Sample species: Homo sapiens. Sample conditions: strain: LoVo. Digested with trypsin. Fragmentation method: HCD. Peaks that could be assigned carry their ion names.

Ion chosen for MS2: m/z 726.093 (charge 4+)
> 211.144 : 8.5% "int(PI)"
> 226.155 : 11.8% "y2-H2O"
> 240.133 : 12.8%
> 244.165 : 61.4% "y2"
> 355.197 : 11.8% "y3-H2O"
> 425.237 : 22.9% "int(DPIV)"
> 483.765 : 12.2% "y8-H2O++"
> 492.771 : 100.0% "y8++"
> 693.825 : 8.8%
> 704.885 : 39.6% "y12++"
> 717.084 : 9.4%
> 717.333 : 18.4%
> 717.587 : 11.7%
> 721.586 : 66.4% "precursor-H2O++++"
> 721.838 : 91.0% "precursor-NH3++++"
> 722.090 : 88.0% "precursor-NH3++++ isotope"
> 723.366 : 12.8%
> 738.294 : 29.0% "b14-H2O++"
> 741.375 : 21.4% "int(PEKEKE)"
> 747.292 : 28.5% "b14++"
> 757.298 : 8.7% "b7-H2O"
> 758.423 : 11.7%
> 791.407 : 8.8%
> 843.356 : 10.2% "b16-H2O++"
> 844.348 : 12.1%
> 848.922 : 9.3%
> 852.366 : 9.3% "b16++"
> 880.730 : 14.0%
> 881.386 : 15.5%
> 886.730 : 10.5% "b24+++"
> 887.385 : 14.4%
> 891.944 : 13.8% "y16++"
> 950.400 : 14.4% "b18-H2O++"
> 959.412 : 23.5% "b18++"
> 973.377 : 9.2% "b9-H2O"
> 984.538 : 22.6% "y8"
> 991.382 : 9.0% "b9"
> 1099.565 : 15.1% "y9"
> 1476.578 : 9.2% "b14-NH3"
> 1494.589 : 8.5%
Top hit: EGDSEKESEKSDGDPIVDPEKEKEPK
Confidence in the match: 90%
Modified residues: none
Molecular formula: C120H193N31O52
Species: Homo sapiens